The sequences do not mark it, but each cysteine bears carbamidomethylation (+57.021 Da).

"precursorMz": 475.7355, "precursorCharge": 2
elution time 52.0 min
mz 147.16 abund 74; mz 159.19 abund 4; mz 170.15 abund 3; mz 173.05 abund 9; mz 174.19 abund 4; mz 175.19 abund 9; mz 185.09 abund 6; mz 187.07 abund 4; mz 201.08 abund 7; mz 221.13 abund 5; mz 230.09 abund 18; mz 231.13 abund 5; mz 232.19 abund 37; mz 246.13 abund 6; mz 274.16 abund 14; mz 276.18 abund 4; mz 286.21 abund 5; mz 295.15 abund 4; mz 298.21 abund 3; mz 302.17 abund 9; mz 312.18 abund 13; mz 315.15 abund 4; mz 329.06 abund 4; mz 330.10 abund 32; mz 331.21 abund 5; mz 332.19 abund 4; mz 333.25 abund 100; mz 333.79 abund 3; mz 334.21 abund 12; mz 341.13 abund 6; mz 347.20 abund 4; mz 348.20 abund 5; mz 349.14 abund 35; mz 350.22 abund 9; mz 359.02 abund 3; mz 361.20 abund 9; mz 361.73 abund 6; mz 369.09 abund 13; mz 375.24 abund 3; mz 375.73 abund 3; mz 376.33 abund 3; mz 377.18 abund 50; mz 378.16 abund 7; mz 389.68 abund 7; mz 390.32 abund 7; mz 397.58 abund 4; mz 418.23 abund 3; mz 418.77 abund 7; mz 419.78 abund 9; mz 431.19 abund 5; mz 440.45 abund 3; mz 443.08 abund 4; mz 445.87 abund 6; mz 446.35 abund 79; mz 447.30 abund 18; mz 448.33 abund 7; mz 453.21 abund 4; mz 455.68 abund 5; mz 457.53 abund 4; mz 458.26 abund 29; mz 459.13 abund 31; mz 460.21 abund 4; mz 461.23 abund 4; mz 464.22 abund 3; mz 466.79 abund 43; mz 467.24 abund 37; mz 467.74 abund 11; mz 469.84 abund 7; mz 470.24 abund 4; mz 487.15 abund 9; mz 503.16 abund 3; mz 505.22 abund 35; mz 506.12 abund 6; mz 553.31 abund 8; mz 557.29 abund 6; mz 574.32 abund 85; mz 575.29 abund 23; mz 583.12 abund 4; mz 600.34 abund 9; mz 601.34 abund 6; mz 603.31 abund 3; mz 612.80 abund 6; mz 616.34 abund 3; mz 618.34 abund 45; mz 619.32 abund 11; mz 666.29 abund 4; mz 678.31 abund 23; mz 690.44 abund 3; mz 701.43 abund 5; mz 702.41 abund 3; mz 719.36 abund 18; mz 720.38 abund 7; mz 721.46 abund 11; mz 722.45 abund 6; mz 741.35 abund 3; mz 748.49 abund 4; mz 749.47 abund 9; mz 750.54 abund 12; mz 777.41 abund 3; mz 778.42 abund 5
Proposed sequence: DGGFQITGR (prob. 99%)
Modified residues: none
Formula: C40H63N13O14
Monoisotopic mass: 949.4617 Da
Mass error: -5.6 ppm
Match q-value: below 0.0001
Protein's organism: Prymnesium parvum
Order not shown by the fragments: D1-G2
Fragment ions:
173.05,b2
175.19,y1
230.09,b3
232.19,y2
333.25,y3
361.20,y6^2
377.18,b4
378.16,b4+i
446.35,y4
447.30,y4+i
466.79,parent-18^2
487.15,b5-18
505.22,b5
506.12,b5+i
574.32,y5
575.29,y5+i
600.34,b6-18
618.34,b6
619.32,b6+i
701.43,b7-18
719.36,b7
720.38,b7+i
721.46,y6
722.45,y6+i
778.42,y7

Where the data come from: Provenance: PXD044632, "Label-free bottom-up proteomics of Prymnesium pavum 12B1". The origin of the sample is Prymnesium parvum. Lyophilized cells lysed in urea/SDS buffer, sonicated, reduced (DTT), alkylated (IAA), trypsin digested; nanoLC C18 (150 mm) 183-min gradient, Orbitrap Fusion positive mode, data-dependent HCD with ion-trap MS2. The sample: strain: 12B1; material: lyophilized cell pellet; extract: tryptic peptides (urea/SDS lysate). The digestion used trypsin. The instrument was Orbitrap Fusion, and the fragmentation method was CID. Low-resolution MS/MS; allow 0.5 m/z on fragment masses.